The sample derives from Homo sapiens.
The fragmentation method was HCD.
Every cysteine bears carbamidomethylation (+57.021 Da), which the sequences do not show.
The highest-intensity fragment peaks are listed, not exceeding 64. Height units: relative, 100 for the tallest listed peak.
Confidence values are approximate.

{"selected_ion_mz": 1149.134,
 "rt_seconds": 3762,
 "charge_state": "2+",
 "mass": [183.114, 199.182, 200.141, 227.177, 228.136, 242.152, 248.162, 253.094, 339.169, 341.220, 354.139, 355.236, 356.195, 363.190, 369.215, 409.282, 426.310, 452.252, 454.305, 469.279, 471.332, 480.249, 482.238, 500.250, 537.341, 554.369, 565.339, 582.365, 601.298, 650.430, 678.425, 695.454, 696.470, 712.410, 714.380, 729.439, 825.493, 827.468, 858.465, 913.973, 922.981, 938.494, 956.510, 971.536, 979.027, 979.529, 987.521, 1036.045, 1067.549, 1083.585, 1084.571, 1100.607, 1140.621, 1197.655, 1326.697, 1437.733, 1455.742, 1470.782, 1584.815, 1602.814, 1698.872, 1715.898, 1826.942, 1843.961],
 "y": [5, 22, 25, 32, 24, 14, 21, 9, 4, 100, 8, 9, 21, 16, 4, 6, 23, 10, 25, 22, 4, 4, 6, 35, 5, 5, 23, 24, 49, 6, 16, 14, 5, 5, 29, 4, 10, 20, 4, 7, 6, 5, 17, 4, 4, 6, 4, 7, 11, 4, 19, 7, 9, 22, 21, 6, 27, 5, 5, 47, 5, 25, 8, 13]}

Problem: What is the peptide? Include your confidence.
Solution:
* LLNIQLFEELQELLTHDTK (prob. 0.99)

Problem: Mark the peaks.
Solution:
mz,ion
248.162,y2
363.190,y3
500.250,y4
601.298,y5
714.380,y6
827.468,y7
956.510,y8
1084.571,y9
1197.655,y10
1326.697,y11
1455.742,y12
1602.814,y13
1715.898,y14
1843.961,y15
979.027,y16(2+)
1036.045,y17(2+)
227.177,b2
341.220,b3
454.305,b4
582.365,b5
695.454,b6
1100.607,b9
1470.782,b12
482.238,y4-18
938.494,y8-18
1067.549,y9-17
1437.733,y12-18
1698.872,y14-17
1826.942,y15-17
913.973,y15-17(2+)
565.339,b5-17
678.425,b6-17
825.493,b7-17
1083.585,b9-17
199.182,a2
426.310,a4
554.369,a5
1140.621,parent-17(2+)
200.141,int. LN-28
228.136,int. LN
242.152,int. IQ
253.094,int. HD
355.236,int. IQL
356.195,int. NIQ
469.279,int. LNIQ
979.529,y16(2+) isotope

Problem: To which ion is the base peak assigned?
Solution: m/z 341.220: b3, the first 3 residues (LLN), charge 1+.

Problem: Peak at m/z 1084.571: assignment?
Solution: m/z 1084.571: y9, the last 9 residues (QELLTHDTK), charge 1+.

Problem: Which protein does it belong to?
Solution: Heme oxygenase 1 (HMOX1, P09601), residues 208 to 226.